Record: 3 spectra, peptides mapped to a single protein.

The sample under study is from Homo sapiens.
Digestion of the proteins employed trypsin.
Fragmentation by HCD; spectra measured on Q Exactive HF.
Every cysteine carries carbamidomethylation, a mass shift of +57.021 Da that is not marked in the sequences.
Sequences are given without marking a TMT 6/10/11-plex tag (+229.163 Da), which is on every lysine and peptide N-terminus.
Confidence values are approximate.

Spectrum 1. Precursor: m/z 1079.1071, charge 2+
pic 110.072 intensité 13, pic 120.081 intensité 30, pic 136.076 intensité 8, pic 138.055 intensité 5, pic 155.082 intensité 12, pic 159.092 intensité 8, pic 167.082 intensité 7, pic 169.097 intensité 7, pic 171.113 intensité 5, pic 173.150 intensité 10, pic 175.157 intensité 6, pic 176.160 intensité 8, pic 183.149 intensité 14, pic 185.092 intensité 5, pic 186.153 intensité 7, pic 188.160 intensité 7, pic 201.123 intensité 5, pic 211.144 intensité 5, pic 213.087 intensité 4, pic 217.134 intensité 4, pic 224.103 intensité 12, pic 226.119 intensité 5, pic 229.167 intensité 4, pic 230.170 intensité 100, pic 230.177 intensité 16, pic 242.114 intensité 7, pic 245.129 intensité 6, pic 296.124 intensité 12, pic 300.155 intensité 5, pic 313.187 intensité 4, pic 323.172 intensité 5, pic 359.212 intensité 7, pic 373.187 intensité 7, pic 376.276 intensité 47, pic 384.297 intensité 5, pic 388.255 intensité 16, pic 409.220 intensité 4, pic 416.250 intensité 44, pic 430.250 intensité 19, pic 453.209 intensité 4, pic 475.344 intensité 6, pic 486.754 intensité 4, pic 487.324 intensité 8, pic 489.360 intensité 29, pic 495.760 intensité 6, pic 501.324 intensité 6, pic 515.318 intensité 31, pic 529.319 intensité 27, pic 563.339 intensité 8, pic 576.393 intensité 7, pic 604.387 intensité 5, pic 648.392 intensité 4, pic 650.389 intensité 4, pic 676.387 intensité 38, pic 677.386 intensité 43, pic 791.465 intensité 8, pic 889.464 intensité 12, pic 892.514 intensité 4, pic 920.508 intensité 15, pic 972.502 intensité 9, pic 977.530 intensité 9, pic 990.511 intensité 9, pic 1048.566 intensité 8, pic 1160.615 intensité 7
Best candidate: WVYLEGIFTGSADIK (prob. 0.99)
Peak identities: 230.17 (cleaved tag); 376.28 (y1+); 416.25 (b1+); 515.32 (b2+); 120.08 (imm(F)); 489.36 (y2+); 388.26 (a1+); 920.51 (b5+); 977.53 (b6+); 136.08 (imm(Y)); 159.09 (imm(W)); 791.47 (b4+); 487.32 (a2+); 300.16 (int. LEG); 604.39 (y3+); 650.39 (a3+); 892.51 (a5+)

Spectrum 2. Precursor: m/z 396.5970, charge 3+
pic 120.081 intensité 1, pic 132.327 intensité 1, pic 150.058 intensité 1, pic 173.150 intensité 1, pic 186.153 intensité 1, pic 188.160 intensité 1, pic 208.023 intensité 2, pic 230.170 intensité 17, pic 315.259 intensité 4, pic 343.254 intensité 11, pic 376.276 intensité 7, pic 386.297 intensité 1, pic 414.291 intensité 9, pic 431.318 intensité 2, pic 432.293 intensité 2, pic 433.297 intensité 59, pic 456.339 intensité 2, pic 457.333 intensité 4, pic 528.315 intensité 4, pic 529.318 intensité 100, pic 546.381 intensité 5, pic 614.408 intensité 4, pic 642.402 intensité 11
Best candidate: LADLLGK (prob. 0.99)
Peak identities: 529.32 (b3+); 433.30 (y2+); 230.17 (cleaved tag); 343.25 (b1+); 642.40 (b4+); 414.29 (b2+); 376.28 (y1+); 546.38 (y3+); 315.26 (a1+); 614.41 (a4+); 386.30 (a2+)

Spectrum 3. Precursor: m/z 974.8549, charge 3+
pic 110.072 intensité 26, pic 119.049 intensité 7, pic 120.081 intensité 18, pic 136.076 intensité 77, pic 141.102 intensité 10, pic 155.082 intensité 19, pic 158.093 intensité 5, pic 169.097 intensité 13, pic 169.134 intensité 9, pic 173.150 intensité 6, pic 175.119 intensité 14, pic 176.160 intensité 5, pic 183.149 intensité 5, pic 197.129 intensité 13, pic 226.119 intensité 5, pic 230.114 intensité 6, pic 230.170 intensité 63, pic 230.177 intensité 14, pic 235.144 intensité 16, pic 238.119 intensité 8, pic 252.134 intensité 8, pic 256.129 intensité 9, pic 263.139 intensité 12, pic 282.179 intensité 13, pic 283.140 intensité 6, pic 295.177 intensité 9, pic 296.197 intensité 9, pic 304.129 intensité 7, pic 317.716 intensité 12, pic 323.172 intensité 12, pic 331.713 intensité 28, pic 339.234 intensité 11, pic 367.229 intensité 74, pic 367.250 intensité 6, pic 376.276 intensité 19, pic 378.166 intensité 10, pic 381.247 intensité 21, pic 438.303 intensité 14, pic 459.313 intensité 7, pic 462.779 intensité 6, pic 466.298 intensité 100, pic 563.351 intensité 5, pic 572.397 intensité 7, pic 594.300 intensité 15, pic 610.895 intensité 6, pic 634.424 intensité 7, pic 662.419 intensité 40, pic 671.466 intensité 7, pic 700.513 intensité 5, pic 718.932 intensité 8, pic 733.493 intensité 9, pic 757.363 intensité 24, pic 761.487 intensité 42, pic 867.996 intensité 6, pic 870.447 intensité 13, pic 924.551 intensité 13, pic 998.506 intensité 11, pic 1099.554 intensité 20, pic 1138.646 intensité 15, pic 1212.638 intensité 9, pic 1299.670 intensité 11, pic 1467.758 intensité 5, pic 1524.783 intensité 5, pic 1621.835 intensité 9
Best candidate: HVPVVYVDYPGPASLTQIYGTFNR (prob. 0.99)
Peak identities: 466.30 (b2+); 136.08 (imm(Y)); 367.23 (b1+); 230.17 (cleaved tag); 761.49 (b5+); 662.42 (b4+); 331.71 (b4++); 110.07 (imm(H)); 757.36 (y6+); 381.25 (b5++); 1099.55 (y9+); 155.08 (int. PG); 120.08 (imm(F)); 235.14 (int. VY-CO); 1138.65 (b8+); 594.30 (y5+); 175.12 (y1+); 438.30 (a2+); 924.55 (b6+); 197.13 (int. VP); 282.18 (b3++); 870.45 (y7+); 169.10 (int. PA); 323.17 (int. PGPA); 263.14 (int. VY); 1299.67 (y11+); 339.23 (a1+); 998.51 (y8+); 378.17 (int. YVD); 141.10 (int. PA-CO); 169.13 (int. VP-CO); 256.13 (int. PAS); 1621.84 (y15+); 733.49 (a5+); 1212.64 (y10+); 296.20 (int. VPV); 238.12 (int. PAS-H2O); 252.13 (int. PGP); 634.42 (a4+); 230.11 (int. TQ); 462.78 (b6++); 226.12 (int. GPA); 563.35 (b3+); 158.09 (y1-NH3+); 1524.78 (y14+); 1467.76 (y13+)

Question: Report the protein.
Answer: Cytoplasmic dynein 1 heavy chain 1 (DYNC1H1, Q14204).